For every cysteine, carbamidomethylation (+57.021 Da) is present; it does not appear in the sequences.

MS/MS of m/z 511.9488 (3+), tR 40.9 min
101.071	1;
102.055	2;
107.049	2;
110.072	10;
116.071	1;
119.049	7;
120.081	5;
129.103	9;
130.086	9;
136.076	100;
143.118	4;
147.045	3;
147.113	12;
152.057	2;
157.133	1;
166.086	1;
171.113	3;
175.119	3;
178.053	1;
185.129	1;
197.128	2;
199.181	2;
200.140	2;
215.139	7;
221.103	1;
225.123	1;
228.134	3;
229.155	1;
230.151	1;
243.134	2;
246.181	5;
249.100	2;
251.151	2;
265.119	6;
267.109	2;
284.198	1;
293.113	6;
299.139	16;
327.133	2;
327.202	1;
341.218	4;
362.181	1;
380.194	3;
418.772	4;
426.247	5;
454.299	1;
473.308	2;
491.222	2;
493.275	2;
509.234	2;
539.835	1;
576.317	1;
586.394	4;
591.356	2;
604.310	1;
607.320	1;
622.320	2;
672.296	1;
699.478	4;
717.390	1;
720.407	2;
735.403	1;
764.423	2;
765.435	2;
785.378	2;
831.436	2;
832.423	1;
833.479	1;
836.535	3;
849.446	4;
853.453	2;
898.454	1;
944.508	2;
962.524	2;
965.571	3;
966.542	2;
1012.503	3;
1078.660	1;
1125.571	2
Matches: {"YYEIEHLLNLVK": 0.99}
Modified residues: none
Monoisotopic mass: 1532.8239 Da
Share of listed intensity explained: 72%
Cleavages seen: 9 of 11
Neutral mass: 1532.825 Da
Marked peaks:
  102.055 imm E
  110.072 imm H
  129.103 y1-18
  130.086 y1-17
  136.076 imm Y
  147.113 y1
  200.140 int. LN-28
  215.139 int. EI-28
  225.123 int. EI-18
  228.134 int. LN
  229.155 y2-17
  243.134 int. EI
  246.181 y2
  249.100 int. EH-18
  251.151 int. HL
  265.119 int. YE-28
  267.109 int. EH
  293.113 int. YE
  299.139 a2
  327.133 b2
  327.202 int. NLV
  341.218 int. LLN
  362.181 int. IEH-18
  380.194 int. IEH
  418.772 y7^2+
  454.299 int. LLNL
  473.308 y4
  493.275 int. IEHL
  509.234 int. EIEH
  539.835 y9^2+
  586.394 y5
  699.478 y6
  836.535 y7
  965.571 y8
  1078.660 y9

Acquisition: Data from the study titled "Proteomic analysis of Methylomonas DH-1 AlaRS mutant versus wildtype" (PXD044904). The sample originates from Methylomonas sp. Recorded for this sample: strain: DH-1; material: cells; medium: nitrate mineral salts medium with 20% methane. Cleaved with trypsin. Instrument used: Q Exactive Plus. Fragmentation used: HCD.